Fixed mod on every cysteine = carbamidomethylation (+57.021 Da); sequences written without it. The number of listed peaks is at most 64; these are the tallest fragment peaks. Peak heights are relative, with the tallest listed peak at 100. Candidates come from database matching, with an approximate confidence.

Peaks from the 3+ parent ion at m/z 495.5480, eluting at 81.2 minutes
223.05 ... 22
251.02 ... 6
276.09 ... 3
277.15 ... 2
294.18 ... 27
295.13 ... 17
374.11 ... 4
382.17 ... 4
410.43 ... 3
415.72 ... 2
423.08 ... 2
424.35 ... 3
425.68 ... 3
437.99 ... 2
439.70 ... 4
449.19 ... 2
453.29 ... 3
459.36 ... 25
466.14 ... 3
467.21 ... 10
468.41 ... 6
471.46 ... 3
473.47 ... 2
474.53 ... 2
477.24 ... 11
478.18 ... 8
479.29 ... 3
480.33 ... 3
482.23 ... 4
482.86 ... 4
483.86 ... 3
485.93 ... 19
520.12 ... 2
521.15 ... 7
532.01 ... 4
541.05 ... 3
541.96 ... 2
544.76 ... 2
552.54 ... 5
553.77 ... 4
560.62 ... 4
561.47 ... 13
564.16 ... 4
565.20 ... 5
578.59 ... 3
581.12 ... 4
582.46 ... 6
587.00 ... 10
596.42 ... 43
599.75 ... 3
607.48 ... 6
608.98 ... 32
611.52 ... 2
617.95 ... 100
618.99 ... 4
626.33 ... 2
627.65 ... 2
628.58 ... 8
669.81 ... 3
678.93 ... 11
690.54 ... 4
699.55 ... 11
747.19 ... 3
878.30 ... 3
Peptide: SYLSEEMIAEFK, carrying a calcium ion in place of two protons (+37.947 Da) at an undetermined site
Estimated confidence: very likely
Observed mass: 1483.622 Da
Labelled peaks:
- 617.95: y10^2
- 596.42: b10^2
- 608.98: y10-H2O^2
- 294.18: y2
- 223.05: a2
- 561.47: y9^2
- 699.55: y11^2
- 477.24: y4-NH3
- 251.02: b2
- 747.19: b6
- 878.30: b7

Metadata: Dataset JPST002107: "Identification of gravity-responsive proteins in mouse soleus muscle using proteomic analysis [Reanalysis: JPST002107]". Organism of origin: Mus musculus. Recorded for this sample: strain: C57BL/6J; material: soleus muscle; treatment: hypergravity. Proteolysis was carried out with trypsin. The peptides were measured on LTQ Orbitrap Elite. Fragment masses are of low resolution, good to about 0.5 m/z.